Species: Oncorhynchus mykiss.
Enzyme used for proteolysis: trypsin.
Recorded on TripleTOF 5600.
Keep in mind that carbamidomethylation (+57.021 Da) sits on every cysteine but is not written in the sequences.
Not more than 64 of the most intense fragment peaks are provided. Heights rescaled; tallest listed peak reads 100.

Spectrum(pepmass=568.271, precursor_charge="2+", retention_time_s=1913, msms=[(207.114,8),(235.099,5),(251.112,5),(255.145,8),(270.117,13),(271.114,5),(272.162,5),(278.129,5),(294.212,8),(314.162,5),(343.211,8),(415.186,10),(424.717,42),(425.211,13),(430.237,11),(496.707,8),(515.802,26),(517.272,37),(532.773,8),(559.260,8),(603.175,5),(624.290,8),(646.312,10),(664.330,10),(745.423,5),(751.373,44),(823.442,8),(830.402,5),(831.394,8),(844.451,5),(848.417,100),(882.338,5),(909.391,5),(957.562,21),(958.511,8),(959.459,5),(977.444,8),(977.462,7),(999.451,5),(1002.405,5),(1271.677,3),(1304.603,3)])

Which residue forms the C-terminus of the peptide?
The residue is arginine (R).

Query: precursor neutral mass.
Applying (m/z − 1.00728) × 2 yields 1134.527 Da.

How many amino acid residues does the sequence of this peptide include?
11 residues.

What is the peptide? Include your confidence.
#1 GTEPSFSSAPR (99%)

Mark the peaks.
mz,ion
848.42,y8
751.37,y7
424.72,y8++
517.27,y5
430.24,y4
664.33,y6
559.26,p-H2O++
831.39,y8-NH3
255.15,y2-NH3
343.21,y3
977.46,y9
830.40,y8-H2O
959.46,y9-H2O

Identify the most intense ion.
It is y8 at m/z 848.417: the last 8 residues (PSFSSAPR), charge 1+.

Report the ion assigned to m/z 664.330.
The identity of the m/z 664.330 peak is y6: the last 6 residues (FSSAPR), charge 1+.

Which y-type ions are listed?
y3, y4, y5, y6, y7, y8 and y9.